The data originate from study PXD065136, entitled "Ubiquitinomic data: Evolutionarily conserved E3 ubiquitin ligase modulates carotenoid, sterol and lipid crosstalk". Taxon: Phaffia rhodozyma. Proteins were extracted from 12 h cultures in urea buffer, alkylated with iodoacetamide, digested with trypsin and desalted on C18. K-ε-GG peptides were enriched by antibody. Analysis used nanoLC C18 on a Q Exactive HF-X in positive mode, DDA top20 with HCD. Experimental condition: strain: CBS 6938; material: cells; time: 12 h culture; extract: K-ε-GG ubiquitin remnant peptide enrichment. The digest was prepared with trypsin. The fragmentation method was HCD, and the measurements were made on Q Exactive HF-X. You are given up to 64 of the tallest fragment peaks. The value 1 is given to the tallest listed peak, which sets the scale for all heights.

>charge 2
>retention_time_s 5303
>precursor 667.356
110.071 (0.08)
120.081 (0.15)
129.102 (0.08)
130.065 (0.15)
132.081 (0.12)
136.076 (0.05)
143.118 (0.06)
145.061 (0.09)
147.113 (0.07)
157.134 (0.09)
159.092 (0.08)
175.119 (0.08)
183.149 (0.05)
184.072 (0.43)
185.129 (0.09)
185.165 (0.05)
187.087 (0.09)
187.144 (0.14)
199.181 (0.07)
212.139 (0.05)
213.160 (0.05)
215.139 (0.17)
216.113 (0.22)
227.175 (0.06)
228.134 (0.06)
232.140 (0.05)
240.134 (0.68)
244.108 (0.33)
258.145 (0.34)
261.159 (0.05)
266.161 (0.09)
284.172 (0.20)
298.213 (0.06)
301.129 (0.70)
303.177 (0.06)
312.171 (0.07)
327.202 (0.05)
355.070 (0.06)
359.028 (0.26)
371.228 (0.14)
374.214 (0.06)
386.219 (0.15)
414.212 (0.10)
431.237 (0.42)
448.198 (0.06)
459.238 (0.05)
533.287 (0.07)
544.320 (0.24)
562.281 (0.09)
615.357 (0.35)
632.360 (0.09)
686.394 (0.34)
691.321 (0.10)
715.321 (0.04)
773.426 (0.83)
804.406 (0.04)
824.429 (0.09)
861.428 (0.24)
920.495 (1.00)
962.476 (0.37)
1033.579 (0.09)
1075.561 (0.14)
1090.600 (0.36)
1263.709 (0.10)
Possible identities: {"GWGLFSAALGAAGR": 0.99}
PTMs: none; Intensity explained: 52%; Bonds covered: 12 of 13; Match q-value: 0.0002; From protein: ADP-ribosylation factor GTPase activator (A0A0F7SJ67); Residues: 299-312; Species: Phaffia rhodozyma; Neutral mass: 1332.697 Da; Order not fixed by the main ion series: G1-W2
Annotation: {"imm(F)": 120.08, "internal AL-CO": 157.13, "imm(W)": 159.09, "y1": 175.12, "internal AL": 185.13, "a2": 216.11, "y2": 232.14, "b2": 244.11, "internal LF": 261.16, "b3": 301.13, "y3": 303.18, "y4": 374.21, "a4": 386.22, "b4": 414.21, "y5": 431.24, "y6": 544.32, "y7": 615.36, "y8": 686.39, "y9": 773.43, "y10": 920.50, "y11": 1033.58, "y12": 1090.60}